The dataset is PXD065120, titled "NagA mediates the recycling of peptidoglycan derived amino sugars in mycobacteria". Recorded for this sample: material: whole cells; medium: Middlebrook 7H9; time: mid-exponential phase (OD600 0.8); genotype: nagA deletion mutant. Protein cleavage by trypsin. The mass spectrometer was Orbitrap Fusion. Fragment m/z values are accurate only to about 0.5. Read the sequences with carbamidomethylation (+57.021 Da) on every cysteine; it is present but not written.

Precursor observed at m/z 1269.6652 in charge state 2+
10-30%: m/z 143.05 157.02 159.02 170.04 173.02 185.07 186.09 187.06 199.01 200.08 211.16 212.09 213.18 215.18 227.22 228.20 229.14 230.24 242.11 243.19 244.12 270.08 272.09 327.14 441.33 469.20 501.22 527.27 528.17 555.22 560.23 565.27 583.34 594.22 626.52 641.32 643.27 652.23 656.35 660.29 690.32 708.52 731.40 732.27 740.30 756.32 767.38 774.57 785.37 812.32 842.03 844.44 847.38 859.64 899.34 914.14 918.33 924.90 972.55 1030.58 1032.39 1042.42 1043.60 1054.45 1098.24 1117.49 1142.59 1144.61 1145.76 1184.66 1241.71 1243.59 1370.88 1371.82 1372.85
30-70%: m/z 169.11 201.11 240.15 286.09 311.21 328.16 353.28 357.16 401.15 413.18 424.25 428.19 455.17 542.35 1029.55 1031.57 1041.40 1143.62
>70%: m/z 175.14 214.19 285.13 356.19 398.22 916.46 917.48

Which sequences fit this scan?
AAAAALGDDPDTVEVLIGQMVNLVR - 0.99

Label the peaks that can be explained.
{"b4": 285.13, "b5": 356.19, "y8": 916.46, "y1": 175.14, "b3": 214.19, "a5": 328.16, "y9": 1029.55, "y6": 731.40, "a6": 441.33, "b8": 641.32, "y4": 501.22, "b6": 469.20, "b2": 143.05, "y12 iso1": 1371.82, "y10": 1142.59, "y12": 1370.88, "y5-NH3": 583.34, "b9": 756.32, "y11": 1241.71}

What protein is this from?
Arginine--tRNA ligase (argS, Q9X5M0), residues 344 to 368.

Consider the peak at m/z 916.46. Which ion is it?
The ion y8 accounts for m/z 916.46: the last 8 residues (GQMVNLVR), charge 1+.

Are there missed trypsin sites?
Missed cleavages: none.

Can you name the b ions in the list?
b2, b3, b4, b5, b6, b8 and b9.